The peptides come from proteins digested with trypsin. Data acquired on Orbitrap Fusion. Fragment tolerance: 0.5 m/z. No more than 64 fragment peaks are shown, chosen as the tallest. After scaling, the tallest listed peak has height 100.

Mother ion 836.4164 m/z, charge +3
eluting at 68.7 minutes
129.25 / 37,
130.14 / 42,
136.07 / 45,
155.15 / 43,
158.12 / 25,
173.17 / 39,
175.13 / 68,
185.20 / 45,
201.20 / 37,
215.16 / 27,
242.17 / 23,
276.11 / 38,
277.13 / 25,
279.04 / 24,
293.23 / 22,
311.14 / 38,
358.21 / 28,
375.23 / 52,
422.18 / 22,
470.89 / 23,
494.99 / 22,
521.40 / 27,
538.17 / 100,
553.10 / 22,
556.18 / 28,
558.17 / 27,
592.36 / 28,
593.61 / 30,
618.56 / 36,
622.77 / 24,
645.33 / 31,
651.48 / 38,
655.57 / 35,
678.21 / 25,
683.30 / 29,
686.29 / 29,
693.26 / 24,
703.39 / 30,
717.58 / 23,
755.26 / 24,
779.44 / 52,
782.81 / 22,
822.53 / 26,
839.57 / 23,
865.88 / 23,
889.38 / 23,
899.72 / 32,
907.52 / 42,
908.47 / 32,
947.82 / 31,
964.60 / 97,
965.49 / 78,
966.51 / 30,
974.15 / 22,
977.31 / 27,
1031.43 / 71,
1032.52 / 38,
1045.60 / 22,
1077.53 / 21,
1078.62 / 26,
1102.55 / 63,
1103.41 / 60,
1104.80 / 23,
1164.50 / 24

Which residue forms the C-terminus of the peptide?
Arginine, written R.

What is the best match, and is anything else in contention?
{"YDSLMAHAAAAPGSSLGQQIYVTR": "very strong"}

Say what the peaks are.
Y immonium at 136.07, y(1)-NH3+ at 158.12, y(1)+ at 175.13, y(2)+ at 276.11, b(2)+ at 279.04, y(3)-NH3+ at 358.21, y(3)+ at 375.23, y(4)+ at 538.17, y(5)+ at 651.48, y(13)++ at 703.39, y(6)+ at 779.44, b(8)+ at 889.38, y(7)+ at 907.52, y(8)+ at 964.60, b(10)+ at 1031.43, b(10)+ isotope at 1032.52, y(9)+ at 1077.53, b(11)+ at 1102.55, y(10)+ at 1164.50